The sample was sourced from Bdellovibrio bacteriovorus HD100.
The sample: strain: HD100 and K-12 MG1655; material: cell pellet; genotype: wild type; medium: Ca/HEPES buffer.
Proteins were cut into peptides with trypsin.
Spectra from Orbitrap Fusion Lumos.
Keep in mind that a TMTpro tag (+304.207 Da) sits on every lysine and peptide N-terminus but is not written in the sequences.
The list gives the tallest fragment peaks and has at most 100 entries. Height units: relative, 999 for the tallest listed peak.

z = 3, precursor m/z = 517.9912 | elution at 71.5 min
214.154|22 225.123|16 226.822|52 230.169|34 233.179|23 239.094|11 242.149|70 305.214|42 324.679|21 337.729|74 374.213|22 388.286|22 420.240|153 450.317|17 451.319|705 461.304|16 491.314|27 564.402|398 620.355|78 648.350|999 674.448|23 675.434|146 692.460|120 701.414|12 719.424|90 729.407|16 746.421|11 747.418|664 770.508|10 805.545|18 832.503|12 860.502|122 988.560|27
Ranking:
* DVEVLQIK 99%
Modifications: only the fixed ones
Theoretical neutral mass: 1550.9529 Da
Share of listed intensity explained: 92%
Cleavages seen: 6 of 7
From protein: Large ribosomal subunit protein uL10 (rplJ, Q6MJ05)
Protein positions: 109-116
Organism: Bdellovibrio bacteriovorus
Neutral mass: 1550.952 Da
Stretches of unproven order: V2-E3
Assignments: 214.154 -> internal LQ-CO, 242.149 -> internal LQ, 305.214 -> tag ion, 420.240 -> b1, 451.319 -> y1, 491.314 -> a2, 564.402 -> y2, 620.355 -> a3, 648.350 -> b3, 674.448 -> y3-H2O, 675.434 -> y3-NH3, 692.460 -> y3, 719.424 -> a4, 729.407 -> b4-H2O, 747.418 -> b4, 805.545 -> y4, 832.503 -> a5, 860.502 -> b5, 988.560 -> b6